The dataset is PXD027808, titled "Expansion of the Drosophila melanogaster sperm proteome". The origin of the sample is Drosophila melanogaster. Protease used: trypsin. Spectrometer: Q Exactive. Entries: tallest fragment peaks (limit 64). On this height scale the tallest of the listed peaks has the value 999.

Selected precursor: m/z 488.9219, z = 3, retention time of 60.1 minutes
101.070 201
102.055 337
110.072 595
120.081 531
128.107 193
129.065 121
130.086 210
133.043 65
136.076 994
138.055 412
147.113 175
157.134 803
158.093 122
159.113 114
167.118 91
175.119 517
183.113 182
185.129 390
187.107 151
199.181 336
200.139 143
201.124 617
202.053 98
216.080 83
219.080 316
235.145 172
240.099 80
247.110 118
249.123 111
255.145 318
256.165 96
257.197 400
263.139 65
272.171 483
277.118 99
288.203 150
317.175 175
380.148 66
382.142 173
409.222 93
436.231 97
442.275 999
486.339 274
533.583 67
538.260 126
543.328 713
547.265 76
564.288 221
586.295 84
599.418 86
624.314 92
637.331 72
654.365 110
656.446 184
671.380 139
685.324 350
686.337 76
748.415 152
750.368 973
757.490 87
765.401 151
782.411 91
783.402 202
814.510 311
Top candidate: AIAM(ox)YVEQTGLPR (confidence 99%)
Modified residues: oxidation on M4
Measured neutral mass: 1463.744 Da
Order not fixed by the main ion series: A1-I2, M4-E7, G10-L11
Fragment annotation:
y(1): 175.119
y(2): 272.171
y(4): 442.275
y(5): 543.328
y(6): 671.380
b(2): 185.129
b(3): 256.165
y(1)-NH3: 158.093
y(2)-NH3: 255.145
y(6)-NH3: 654.365
y(7)-H2O: 782.411
y(7)-NH3: 783.402
b(2)-H2O: 167.118
a(2): 157.134
int. AM(ox)Y: 382.142
imm. Q: 101.070
imm. E: 102.055
imm. Y: 136.076
Likely also present: YGTGLVVLR (2+), giving y(2) 288.203, y(4) 486.339, y(6) 656.446, y(7) 757.490, y(8) 814.510